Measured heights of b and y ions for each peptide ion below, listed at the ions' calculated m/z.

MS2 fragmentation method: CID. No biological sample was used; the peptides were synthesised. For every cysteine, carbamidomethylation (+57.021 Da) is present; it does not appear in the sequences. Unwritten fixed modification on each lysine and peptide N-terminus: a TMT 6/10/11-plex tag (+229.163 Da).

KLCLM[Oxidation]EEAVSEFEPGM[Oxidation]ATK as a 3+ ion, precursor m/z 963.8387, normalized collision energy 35
376.276: 4 (y_1)
425.239: 10 (y_6^2+)
477.323: 5 (y_2)
487.317: 1 (b_4^2+)
548.361: 7 (y_3)
560.835: 2 (b_5^2+)
563.294: 2 (y_8^2+)
587.428: 1 (b_1)
625.356: 2 (b_6^2+)
671.332: 1 (y_10^2+)
689.877: 7 (b_7^2+)
695.396: 2 (y_4)
725.396: 20 (b_8^2+)
752.417: 4 (y_5)
774.930: 49 (b_9^2+)
818.446: 15 (b_10^2+)
849.470: 76 (y_6)
860.543: 2 (b_3)
882.967: 45 (b_11^2+)
885.427: 1 (y_14^2+)
956.502: 2 (b_12^2+)
978.513: 9 (y_7)
1021.023: 100 (b_13^2+)
1069.549: 4 (b_14^2+)
1098.060: 3 (b_15^2+)
1125.581: 15 (y_8)
1171.578: 8 (b_16^2+)
1207.096: 9 (b_17^2+)
1249.705: 1 (b_6)
1254.624: 5 (y_9)
1257.620: 5 (b_18^2+)
1341.656: 14 (y_10)
1440.724: 2 (y_11)
1449.785: 2 (b_8)
1548.853: 4 (b_9)
1764.928: 1 (b_11)
1911.996: 1 (b_12)

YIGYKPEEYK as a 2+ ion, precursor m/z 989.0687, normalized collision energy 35
376.276: 13 (y_1)
393.234: 16 (b_1)
506.318: 14 (b_2)
539.339: 27 (y_2)
542.334: 3 (b_5^2+)
563.339: 10 (b_3)
626.371: 5 (y_6^2+)
655.381: 6 (b_7^2+)
668.382: 19 (y_3)
707.903: 5 (y_7^2+)
719.903: 10 (b_8^2+)
726.402: 15 (b_4)
736.414: 25 (y_8^2+)
792.956: 37 (y_9^2+)
797.424: 3 (y_4)
801.434: 4 (b_9^2+)
894.477: 100 (y_5)
1083.660: 62 (b_5)
1180.713: 1 (b_6)
1251.735: 20 (y_6)
1309.756: 18 (b_7)
1414.798: 8 (y_7)
1438.798: 25 (b_8)
1471.820: 51 (y_8)
1584.904: 19 (y_9)
1601.862: 11 (b_9)

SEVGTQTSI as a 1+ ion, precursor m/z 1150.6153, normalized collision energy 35
446.245: 47 (b_2)
545.313: 48 (b_3)
602.335: 28 (b_4)
703.382: 37 (b_5)
705.378: 4 (y_7)
831.441: 100 (b_6)
834.420: 3 (y_8)
932.489: 74 (b_7)
1019.521: 61 (b_8)

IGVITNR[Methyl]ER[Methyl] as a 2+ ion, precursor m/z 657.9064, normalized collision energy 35
189.135: 17 (y_1)
318.177: 5 (y_2)
343.254: 17 (b_1)
400.276: 11 (b_2)
408.738: 3 (y_6^2+)
486.783: 8 (y_8^2+)
488.294: 52 (y_3)
499.344: 28 (b_3)
563.843: 54 (b_8^2+)
602.337: 11 (y_4)
612.428: 49 (b_4)
703.385: 8 (y_5)
713.476: 12 (b_5)
816.469: 9 (y_6)
827.519: 9 (b_6)
915.537: 3 (y_7)
972.559: 13 (y_8)
997.636: 7 (b_7)
1126.678: 100 (b_8)

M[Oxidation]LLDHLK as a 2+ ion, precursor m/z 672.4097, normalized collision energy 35
376.276: 23 (y_1)
377.206: 11 (b_1)
484.775: 1 (b_6^2+)
489.360: 9 (y_2)
490.290: 9 (b_2)
603.374: 8 (b_3)
626.419: 100 (y_3)
718.401: 51 (b_4)
741.446: 10 (y_4)
854.530: 7 (y_5)
855.460: 11 (b_5)
967.614: 10 (y_6)
968.544: 15 (b_6)

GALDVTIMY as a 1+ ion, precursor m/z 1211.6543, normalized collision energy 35
358.229: 2 (b_2)
471.313: 6 (b_3)
586.340: 55 (b_4)
685.408: 24 (b_5)
786.456: 44 (b_6)
899.540: 66 (b_7)
1030.580: 100 (b_8)

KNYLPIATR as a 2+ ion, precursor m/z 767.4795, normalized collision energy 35
230.648: 26 (y_4^2+)
347.204: 6 (y_3)
460.288: 6 (y_4)
474.269: 6 (y_8^2+)
489.313: 50 (b_4^2+)
537.839: 12 (b_5^2+)
557.341: 59 (y_5)
587.428: 44 (b_1)
594.381: 85 (b_6^2+)
629.900: 79 (b_7^2+)
670.425: 29 (y_6)
680.424: 59 (b_8^2+)
701.471: 32 (b_2)
833.488: 21 (y_7)
864.534: 32 (b_3)
947.531: 44 (y_8)
977.618: 100 (b_4)
1187.755: 15 (b_6)
1258.792: 12 (b_7)
1359.840: 47 (b_8)